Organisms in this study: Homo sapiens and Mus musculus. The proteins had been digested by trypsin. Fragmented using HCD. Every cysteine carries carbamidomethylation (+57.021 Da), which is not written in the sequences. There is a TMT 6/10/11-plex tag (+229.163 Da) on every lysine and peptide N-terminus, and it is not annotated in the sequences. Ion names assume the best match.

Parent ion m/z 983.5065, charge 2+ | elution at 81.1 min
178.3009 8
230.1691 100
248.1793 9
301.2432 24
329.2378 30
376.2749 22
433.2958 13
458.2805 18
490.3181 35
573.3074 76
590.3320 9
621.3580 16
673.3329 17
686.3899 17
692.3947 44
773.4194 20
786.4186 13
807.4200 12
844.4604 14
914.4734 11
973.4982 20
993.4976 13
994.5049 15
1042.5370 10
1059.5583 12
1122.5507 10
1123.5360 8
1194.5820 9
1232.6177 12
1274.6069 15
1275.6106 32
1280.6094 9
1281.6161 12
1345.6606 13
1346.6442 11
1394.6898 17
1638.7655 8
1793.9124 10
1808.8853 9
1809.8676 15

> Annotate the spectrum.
{"230.1691": "whole tag", "301.2432": "a1", "329.2378": "b1", "376.2749": "y1", "433.2958": "y2", "458.2805": "b2", "490.3181": "y3", "573.3074": "b3", "621.3580": "y4", "686.3899": "b4", "692.3947": "y5", "773.4194": "b5", "807.4200": "y6", "844.4604": "b6", "973.4982": "b7", "993.4976": "y7", "994.5049": "y7 isotope", "1122.5507": "y8", "1274.6069": "b9", "1280.6094": "y10", "1281.6161": "y10 isotope"}

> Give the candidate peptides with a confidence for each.
VEDLSAEWDAMGGK
Match confidence: 99%

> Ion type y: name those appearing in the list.
y1, y2, y3, y4, y5, y6, y7, y8 and y10.

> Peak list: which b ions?
b1, b2, b3, b4, b5, b6, b7 and b9.